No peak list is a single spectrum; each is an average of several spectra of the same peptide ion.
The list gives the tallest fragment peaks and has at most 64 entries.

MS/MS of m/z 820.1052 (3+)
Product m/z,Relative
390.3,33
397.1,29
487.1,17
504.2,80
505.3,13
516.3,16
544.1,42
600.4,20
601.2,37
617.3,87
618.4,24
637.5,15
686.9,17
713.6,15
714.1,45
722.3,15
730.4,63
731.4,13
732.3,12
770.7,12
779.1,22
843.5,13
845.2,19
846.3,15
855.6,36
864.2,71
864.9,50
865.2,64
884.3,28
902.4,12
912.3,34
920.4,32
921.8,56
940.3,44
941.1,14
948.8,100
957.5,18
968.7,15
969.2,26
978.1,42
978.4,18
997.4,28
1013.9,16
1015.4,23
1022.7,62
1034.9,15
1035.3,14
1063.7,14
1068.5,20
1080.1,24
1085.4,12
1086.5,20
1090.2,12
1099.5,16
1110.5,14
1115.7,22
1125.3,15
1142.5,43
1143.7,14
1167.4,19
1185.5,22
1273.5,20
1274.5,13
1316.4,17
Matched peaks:
- y(4), 390.3
- y(5) +N, 504.2
- y(6) +L, 617.3
- y(7) +I, 730.4
- y(8) +L, 843.5
- y(9) +N, 957.5
- y(11) +GQ, 1142.5
- y(12) +M, 1273.5
- y(12)(2+), 637.5
- y(13)(2+) +V, 686.9
- y(14)(2+) +A, 722.3
- y(15)(2+) +L, 779.1
- y(17)(2+) +IG, 864.2
- y(18)(2+) +L, 920.4
- y(19)(2+) +G, 948.8
- y(20)(2+) +F, 1022.7
- y(21)(2+) +D, 1080.1
- y(22)(2+) +A, 1115.7
- b(9), 902.4
- b(10) +L, 1015.4
- b(11) +A, 1086.5
- b(12) +V, 1185.5
- b(17)(2+), 864.9
- b(18)(2+) +I, 921.8
- b(19)(2+) +L, 978.1
- b(20)(2+) +N, 1035.3
- b(21)(2+) +G, 1063.7
- b(4)-H2O, 397.1
- b(6)-H2O, 601.2
- b(19)-H2O(2+), 969.2
- b(22)-H2O(2+), 1090.2
- y(10)-NH3 or b(11)-H2O, 1068.5
- y(5) M+1, 505.3
- y(6) M+1, 618.4
- y(7) M+1, 731.4
- y(11) M+1, 1143.7
- y(12) M+1, 1274.5
Candidate: EVADFGLIGLAVMGQNLILNGADK, probability 99%
Theoretical neutral mass: 2457.2937 Da
Intensity explained: 66%
Bond coverage: 18 of 23
From protein: 6-phosphogluconate dehydrogenase, decarboxylating (SPBC660.16, P78812)

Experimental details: The sample under study is from Schizosaccharomyces pombe. MS/MS fragmentation: CID. Fragment masses are of low resolution, good to about 0.5 m/z.